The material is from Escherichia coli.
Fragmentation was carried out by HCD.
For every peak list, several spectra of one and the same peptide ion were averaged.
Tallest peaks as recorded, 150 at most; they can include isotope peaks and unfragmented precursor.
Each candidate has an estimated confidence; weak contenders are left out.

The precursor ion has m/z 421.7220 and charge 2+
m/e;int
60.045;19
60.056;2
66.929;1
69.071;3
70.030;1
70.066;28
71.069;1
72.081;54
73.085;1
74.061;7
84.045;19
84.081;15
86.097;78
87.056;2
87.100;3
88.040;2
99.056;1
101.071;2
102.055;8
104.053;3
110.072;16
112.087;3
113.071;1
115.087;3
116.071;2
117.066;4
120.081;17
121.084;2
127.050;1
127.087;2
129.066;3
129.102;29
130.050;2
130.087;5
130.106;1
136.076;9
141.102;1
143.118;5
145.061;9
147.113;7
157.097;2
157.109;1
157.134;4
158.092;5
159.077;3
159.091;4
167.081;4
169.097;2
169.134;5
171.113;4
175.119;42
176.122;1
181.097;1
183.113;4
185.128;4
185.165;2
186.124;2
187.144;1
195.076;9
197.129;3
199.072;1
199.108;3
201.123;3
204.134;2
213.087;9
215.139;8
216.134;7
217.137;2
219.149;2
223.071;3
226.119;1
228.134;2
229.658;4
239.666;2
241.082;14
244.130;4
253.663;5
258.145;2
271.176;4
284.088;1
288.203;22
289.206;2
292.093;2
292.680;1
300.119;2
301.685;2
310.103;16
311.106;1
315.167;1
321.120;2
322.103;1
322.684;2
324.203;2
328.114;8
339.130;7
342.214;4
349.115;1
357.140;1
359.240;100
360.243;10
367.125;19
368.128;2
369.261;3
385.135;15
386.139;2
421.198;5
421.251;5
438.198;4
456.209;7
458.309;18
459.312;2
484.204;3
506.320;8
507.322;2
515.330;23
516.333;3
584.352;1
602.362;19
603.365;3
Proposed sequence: Q(pyro)ESGVALR
Chance of being right: 99%
Molecular formula: C35H59N11O13 | Bond coverage: 6 of 7 | From protein: L-cystine-binding protein TcyJ (tcyJ, P0AEM9) | Taxon: Escherichia coli | Order not shown by the fragments: Q1-E2
Ion assignments:
- y1, 175.119
- y2, 288.203
- y3, 359.240
- y4, 458.309
- y4^2, 229.658
- y5, 515.330
- y6, 602.362
- y6^2, 301.685
- b2, 241.082
- b3, 328.114
- b4, 385.135
- b5, 484.204
- y1-18, 157.109
- y1-17, 158.092
- y2-17, 271.176
- y3-17, 342.214
- y6-18, 584.352
- y6-18^2, 292.680
- b2-18, 223.071
- b3-18, 310.103
- b4-18, 367.125
- a1, 84.045
- a2, 213.087
- a3, 300.119
- a4, 357.140
- a5, 456.209
- int SG-28, 117.066
- int SG-18, 127.050
- int GV-28, 129.102
- int VA-28, 143.118
- int SG, 145.061
- int GV, 157.097
- int AL-28, 157.134
- int VA, 171.113
- int AL, 185.128
- int SGV-18, 226.119
- int GVA, 228.134
- int SGV, 244.130
- int SGVA, 315.167
- S immonium, 60.045
- V immonium, 72.081
- L/I immonium, 86.097
- E immonium, 102.055
- R-17 immonium, 112.087
- V immonium M+1, 73.085
- L/I immonium M+1, 87.100
- int GV-28 M+1, 130.106
- y1 M+1, 176.122
- y2 M+1, 289.206
- b3-18 M+1, 311.106
- y3 M+1, 360.243
- b4-18 M+1, 368.128
- b4 M+1, 386.139
- y4 M+1, 459.312
- y5 M+1, 516.333
- y6 M+1, 603.365